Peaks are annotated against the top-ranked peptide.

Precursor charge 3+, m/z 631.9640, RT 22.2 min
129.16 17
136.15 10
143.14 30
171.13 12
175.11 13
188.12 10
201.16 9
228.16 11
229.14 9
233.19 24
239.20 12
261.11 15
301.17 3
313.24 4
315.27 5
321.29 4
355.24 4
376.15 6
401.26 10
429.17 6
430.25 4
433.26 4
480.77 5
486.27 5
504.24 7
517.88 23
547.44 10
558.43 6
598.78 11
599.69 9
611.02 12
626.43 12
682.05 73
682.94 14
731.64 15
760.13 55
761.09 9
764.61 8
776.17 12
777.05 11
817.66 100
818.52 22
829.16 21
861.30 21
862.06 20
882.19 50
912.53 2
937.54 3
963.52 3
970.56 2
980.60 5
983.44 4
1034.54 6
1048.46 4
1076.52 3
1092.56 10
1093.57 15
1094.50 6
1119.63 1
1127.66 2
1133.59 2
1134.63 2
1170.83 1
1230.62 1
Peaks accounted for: {"817.66": "y15^2", "682.05": "y12^2", "760.13": "y14^2", "882.19": "y16^2", "233.19": "a2", "731.64": "y13^2", "261.11": "b2", "175.11": "y1", "504.24": "a5", "376.15": "b3", "480.77": "y8^2", "433.26": "b4", "313.24": "y2-18"}
Likeliest peptide: MEDGVGCLETAEEAKRR
Match probability: 0.99
Formula: C75H128N24O29S2 | Monoisotopic mass: 1892.8720 Da | Intensity explained: 45% | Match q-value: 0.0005 | Taxon: Mus musculus | Measured neutral mass: 1892.870 Da

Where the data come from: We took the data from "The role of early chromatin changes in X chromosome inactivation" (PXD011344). Taxonomy: Mus musculus. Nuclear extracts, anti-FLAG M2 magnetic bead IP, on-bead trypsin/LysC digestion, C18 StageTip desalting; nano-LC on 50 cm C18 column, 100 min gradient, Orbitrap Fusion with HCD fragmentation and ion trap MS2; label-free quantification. Sample conditions: strain: TX1072 female embryonic stem cell line or derived clone; material: embryonic stem cell nuclear extract; extract: anti-FLAG immunoprecipitation, on-bead digest. The peptides come from proteins digested with trypsin. Acquired on Orbitrap Fusion with HCD. Fragments were measured at unit resolution, so match them within 0.5 m/z.